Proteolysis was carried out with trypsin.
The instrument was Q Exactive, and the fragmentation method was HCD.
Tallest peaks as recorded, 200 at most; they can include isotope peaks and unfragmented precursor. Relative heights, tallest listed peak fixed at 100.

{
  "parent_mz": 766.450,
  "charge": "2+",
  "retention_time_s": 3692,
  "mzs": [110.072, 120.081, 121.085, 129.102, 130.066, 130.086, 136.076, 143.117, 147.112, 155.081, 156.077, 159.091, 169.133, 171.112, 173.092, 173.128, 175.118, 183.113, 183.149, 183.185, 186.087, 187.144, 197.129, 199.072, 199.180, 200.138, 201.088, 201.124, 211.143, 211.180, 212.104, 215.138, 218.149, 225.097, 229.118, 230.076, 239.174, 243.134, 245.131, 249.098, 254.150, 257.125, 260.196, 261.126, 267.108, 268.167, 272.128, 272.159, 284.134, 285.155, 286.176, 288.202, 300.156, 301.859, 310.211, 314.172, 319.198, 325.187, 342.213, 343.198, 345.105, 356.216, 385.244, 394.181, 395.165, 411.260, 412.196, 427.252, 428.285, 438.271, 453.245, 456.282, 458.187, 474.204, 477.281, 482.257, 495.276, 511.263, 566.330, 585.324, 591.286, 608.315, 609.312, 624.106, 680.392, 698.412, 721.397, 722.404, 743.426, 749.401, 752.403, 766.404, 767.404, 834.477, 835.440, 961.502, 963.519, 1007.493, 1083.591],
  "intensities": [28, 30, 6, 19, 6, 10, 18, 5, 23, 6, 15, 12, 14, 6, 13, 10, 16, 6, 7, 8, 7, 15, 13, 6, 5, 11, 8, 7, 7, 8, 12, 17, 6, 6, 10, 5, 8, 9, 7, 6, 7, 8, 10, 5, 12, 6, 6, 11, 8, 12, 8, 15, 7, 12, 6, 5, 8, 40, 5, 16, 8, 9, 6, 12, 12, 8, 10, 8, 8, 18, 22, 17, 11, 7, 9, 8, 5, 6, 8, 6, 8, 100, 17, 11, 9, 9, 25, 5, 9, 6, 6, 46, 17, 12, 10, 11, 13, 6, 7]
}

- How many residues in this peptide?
  Length: 14 residues.

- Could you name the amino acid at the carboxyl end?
  Histidine [H].

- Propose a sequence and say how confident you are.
  LGITALELLPVQQH, probability 0.99

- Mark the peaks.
  y1 +H	156.077
y2 +Q	284.134
y3 +Q	412.196
y4 +V	511.263
y5 +P	608.315
y6 +L	721.397
y7 +L	834.477
y8 +E	963.519
b2 +LG	171.112
b4 +IT	385.244
b5 +A	456.282
b7 +LE	698.412
y2-17	267.108
y3-18	394.181
y3-17	395.165
y5-17	591.286
b5-18	438.271
b7-18	680.392
a2	143.117
a5	428.285
internal-GIT-18	254.150
internal-ITA-18	268.167
internal-GIT	272.159
internal-ITA	286.176
internal-LPV	310.211
internal-ALE	314.172
internal-PVQ	325.187
internal-GITA	343.198
internal-LEL	356.216
internal-ALEL	427.252
internal-PVQQ	453.245
immonium H	110.072
y5+i	609.312
y6+i	722.404